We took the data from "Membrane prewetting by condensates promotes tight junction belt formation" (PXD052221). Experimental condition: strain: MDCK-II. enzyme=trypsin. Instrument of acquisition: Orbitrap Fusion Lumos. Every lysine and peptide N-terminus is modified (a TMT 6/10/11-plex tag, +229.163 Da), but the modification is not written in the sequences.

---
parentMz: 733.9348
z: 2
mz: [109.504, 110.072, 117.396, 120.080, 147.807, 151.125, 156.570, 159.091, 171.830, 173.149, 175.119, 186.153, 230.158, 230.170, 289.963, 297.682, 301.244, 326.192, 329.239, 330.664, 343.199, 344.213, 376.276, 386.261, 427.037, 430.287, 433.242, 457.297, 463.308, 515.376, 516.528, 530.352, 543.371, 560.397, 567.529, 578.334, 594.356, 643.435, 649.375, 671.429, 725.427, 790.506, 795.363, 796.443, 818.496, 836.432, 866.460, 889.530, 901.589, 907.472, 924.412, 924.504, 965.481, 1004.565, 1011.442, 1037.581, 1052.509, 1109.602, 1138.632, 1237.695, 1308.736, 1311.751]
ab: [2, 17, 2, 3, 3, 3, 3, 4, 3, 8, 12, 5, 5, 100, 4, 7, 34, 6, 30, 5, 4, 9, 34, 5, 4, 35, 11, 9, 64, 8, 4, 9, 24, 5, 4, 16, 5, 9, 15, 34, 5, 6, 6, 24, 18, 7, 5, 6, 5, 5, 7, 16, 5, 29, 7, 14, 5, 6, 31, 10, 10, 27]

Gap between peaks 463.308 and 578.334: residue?
Between the peaks lies a gap of 115.026, matching aspartate (D), for which the residue mass is 115.027.

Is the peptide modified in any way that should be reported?
No.

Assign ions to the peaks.
F immonium at 120.080; tag ion at 230.170; a1 at 301.244; b1 at 329.239; internal TLQ at 343.199; y1 at 376.276; b2 at 430.287; y2 at 463.308; a3 at 515.376; b3 at 543.371; y3 at 578.334; a4 at 643.435; y4 at 649.375; b4 at 671.429; prec-NH3++ at 725.427; a5 at 790.506; y5 at 796.443; b5 at 818.496; b6 at 889.530; y6-NH3 at 907.472; y6 at 924.504; b7 at 1004.565; y7 at 1037.581; y8 at 1138.632

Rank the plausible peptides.
1. VTLQFADSK: 99%

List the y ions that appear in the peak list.
y1, y2, y3, y4, y5, y6, y7 and y8.

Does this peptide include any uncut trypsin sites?
Missed sites: 0.

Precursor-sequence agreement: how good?
Taking 733.9346 as the calculated m/z, the error equals +0.3 ppm.